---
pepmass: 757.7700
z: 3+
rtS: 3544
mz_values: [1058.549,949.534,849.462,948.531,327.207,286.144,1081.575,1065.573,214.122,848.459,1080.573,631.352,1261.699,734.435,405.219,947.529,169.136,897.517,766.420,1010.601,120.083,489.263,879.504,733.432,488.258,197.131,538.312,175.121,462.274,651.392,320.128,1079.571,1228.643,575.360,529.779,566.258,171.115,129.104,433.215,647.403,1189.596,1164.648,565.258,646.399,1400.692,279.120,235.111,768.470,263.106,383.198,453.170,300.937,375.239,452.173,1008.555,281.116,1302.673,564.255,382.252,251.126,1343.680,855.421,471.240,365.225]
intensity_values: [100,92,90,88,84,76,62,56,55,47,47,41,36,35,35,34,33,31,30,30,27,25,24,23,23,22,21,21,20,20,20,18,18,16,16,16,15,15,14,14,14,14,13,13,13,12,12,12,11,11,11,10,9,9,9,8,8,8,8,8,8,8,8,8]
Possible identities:
* LKQLEGVEIPVGELDISLYR, 99%
PTMs: none | Monoisotopic mass: 2270.2522 Da | Explained intensity: 20% | Bonds covered: 11 of 19 | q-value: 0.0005 | Protein match: Bifunctional protein PyrR (pyrR, A0A4R9CFH5) | Measured neutral mass: 2270.288 Da | Stretches of unproven order: L1-V7, S17-Y19
Peak labels: 1065.573 y9, 631.352 y11++, 1261.699 y11, 897.517 b8, 766.420 y6, 1010.601 b9, 879.504 y7, 538.312 y4, 175.121 y1, 651.392 y5, 1164.648 y10, 768.470 b7, 1008.555 y8

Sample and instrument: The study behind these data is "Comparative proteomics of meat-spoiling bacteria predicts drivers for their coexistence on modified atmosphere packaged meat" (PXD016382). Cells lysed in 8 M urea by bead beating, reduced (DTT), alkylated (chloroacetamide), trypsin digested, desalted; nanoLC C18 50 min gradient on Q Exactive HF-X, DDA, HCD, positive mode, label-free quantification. Proteins were proteolysed with trypsin. How were the spectra acquired? On Q Exactive HF-X, using HCD.